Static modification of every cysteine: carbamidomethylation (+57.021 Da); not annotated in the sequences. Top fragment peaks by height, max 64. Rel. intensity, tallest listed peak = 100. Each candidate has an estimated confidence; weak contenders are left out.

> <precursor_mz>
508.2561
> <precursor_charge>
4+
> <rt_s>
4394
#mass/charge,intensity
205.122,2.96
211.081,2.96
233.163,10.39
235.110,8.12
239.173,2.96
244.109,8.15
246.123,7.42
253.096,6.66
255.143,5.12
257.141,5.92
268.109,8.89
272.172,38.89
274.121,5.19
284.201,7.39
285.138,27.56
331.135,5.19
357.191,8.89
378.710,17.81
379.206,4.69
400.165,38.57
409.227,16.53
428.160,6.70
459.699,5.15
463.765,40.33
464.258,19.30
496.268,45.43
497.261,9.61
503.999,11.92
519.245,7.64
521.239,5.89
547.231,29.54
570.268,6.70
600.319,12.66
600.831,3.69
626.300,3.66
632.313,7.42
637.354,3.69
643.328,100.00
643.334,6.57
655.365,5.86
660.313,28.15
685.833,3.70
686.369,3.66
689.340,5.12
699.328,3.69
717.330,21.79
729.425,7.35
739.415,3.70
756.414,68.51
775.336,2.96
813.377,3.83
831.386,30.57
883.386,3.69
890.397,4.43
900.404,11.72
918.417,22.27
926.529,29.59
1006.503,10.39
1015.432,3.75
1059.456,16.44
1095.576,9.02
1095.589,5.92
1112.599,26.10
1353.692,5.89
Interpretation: FHDFLGNSWGILFSHPR
ID confidence: 0.99
Mods: none; Precursor error: -0.3 ppm; Intensity explained: 68%; Cleavages seen: 13 of 16; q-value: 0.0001; Stretches of unproven order: F1-H2, G10-I11, P16-R17
Identified fragments:
272.172	y(2) +PR
409.227	y(3) +H
205.122	y(3)^2
496.268	y(4) +S
643.334	y(5) +F
756.414	y(6) +L
378.710	y(6)^2
926.529	y(8) +GI
463.765	y(8)^2
1112.599	y(9) +W
600.319	y(10)^2 +S
285.138	b(2) +FH
400.165	b(3) +D
547.231	b(4) +F
274.121	b(4)^2
660.313	b(5) +L
717.330	b(6) +G
831.386	b(7) +N
918.417	b(8) +S
255.143	y(2)-NH3
626.300	y(5)-NH3
1095.576	y(9)-NH3
1353.692	y(12)-NH3
699.328	b(6)-H2O
813.377	b(7)-H2O
900.404	b(8)-H2O
685.833	b(12)-NH3^2
257.141	a(2)
689.340	a(6)
503.999	parent-NH3^4
235.110	internal FS
244.109	internal WG
253.096	internal HD
357.191	internal WGI

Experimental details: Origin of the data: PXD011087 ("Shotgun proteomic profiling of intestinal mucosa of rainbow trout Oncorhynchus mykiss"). The material is from Oncorhynchus mykiss. Sample details: material: posterior intestinal mucosa; treatment: mock exposure (sterile tryptic soya broth); time: 3 days post exposure; extract: FASP tryptic digest. Digestion was done with trypsin. These spectra were measured on TripleTOF 5600.